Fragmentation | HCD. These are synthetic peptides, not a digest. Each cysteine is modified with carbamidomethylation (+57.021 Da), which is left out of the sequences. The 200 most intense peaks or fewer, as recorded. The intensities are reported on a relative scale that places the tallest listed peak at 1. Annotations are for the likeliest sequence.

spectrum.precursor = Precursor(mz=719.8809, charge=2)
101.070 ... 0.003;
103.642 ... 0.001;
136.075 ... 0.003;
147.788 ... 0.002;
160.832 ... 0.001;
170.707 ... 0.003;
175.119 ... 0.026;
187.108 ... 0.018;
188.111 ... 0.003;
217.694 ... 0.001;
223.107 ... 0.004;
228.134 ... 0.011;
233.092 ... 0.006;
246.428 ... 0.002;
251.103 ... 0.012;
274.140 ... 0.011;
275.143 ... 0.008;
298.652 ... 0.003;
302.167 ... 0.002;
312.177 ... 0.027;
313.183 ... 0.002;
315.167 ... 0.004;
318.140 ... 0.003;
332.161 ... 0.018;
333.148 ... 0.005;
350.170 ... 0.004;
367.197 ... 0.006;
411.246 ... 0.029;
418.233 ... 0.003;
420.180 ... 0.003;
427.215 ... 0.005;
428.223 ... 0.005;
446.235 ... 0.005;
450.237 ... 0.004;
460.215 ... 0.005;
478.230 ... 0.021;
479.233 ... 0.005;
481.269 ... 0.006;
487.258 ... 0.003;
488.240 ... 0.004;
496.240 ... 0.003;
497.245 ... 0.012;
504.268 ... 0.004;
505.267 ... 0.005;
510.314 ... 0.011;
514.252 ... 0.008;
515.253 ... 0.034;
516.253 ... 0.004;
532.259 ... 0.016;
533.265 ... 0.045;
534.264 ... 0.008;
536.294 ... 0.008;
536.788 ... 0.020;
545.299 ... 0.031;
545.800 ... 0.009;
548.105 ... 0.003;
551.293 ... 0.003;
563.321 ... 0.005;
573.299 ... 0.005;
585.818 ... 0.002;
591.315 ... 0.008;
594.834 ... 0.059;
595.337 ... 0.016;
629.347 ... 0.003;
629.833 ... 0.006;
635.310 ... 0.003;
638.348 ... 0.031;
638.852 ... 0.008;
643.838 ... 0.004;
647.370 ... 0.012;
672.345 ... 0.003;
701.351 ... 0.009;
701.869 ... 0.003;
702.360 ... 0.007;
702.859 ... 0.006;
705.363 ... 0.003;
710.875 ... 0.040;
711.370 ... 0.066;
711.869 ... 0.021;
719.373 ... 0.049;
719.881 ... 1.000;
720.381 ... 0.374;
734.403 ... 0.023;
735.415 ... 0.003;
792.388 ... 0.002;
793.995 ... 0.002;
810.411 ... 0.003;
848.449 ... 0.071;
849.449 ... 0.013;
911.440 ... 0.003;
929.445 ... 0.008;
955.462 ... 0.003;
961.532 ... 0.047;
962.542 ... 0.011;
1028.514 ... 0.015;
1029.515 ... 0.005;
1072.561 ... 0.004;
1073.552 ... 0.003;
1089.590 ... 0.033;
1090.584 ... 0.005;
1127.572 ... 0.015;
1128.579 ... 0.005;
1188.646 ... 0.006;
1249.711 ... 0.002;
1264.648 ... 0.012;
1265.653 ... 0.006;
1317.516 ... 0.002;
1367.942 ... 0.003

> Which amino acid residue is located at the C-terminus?
Arginine [R].

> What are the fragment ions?
175.119 (y(1) +R); 312.177 (y(2) +H); 411.246 (y(3) +V); 510.314 (y(4) +V); 647.370 (y(5) +H); 734.403 (y(6) +S); 848.449 (y(7) +N); 961.532 (y(8) +I); 481.269 (y(8)^2); 1089.590 (y(9) +Q); 545.299 (y(9)^2); 594.834 (y(10)^2 +V); 638.348 (y(11)^2 +S); 251.103 (b(2) +YS); 350.170 (b(3) +V); 478.230 (b(4) +Q); 591.315 (b(5) +I); 705.363 (b(6) +N); 792.388 (b(7) +S); 929.445 (b(8) +H); 1028.514 (b(9) +V); 1127.572 (b(10) +V); 1264.648 (b(11) +H); 1072.561 (y(9)-17); 536.294 (y(9)-18^2); 536.788 (y(9)-17^2); 629.347 (y(11)-18^2); 629.833 (y(11)-17^2); 233.092 (b(2)-18); 332.161 (b(3)-18); 460.215 (b(4)-18); 573.299 (b(5)-18); 911.440 (b(8)-18); 223.107 (a(2)); 450.237 (a(4)); 563.321 (a(5)); 710.875 (precursor-18^2); 711.370 (precursor-17^2); 719.881 (precursor^2); 187.108 (int. SV); 228.134 (int. VQ); 315.167 (int. SVQ); 101.070 (Imm-Q); 136.075 (Imm-Y); 188.111 (int. SV+i); 313.183 (y(2)+i); 479.233 (b(4)+i); 545.800 (y(9)^2+i); 595.337 (y(10)^2+i); 638.852 (y(11)^2+i); 711.869 (precursor-17^2+i); 720.381 (precursor^2+i); 849.449 (y(7)+i); 962.542 (y(8)+i); 1029.515 (b(9)+i); 1090.584 (y(9)+i); 1128.579 (b(10)+i); 1265.653 (b(11)+i)

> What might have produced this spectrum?
YSVQINSHVVHR, 99%

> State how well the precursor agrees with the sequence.
Error -0.3 ppm vs. calculated m/z 719.8811.

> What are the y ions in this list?
y1, y2, y3, y4, y5, y6, y7, y8, y9, y10 and y11.

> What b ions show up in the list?
b2, b3, b4, b5, b6, b7, b8, b9, b10 and b11.